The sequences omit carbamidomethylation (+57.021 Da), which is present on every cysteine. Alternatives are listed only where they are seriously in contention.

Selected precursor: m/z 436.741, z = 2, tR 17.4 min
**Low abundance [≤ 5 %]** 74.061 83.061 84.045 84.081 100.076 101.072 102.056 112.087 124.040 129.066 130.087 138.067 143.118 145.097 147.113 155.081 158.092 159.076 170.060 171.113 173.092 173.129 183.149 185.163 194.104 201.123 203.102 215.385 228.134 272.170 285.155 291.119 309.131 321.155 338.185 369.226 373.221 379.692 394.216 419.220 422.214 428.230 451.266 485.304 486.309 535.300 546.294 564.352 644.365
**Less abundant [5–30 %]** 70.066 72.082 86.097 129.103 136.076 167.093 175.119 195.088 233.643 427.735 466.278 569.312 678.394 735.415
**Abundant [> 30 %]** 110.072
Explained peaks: 86.097: imm. L/I, 110.072: imm. H, 112.087: imm. R-NH3, 136.076: imm. Y, 158.092: y1-NH3, 167.093: a2, 175.119: y1, 195.088: b2, 228.134: int(NL), 285.155: int(GNL), 291.119: b3-H2O, 309.131: b3, 321.155: y2-NH3, 338.185: y2, 422.214: b4, 427.735: prec-H2O^2, 428.230: prec-NH3^2, 451.266: y3, 535.300: b5, 564.352: y4, 678.394: y5, 735.415: y6
Proposed peptide: HGNLIYR - 0.99
Theoretical neutral mass: 871.4664 Da; Share of listed intensity explained: 66%; Backbone bonds with an ion: 6 of 6; From protein: Succinyl-CoA:3-ketoacid-coenzyme A transferase subunit A (Succinyl CoA:3-oxoacid CoA-transferase) (OXCT A) (scoA, Q0RL13); Taxon: Frankia alni; Order not fixed by the main ion series: none

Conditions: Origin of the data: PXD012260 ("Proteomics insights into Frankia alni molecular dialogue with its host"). Material from Frankia alni ACN14a was analysed. Sample details: strain: ACN14a. Digestion protease: trypsin. Mass spectrometer used: Q Exactive.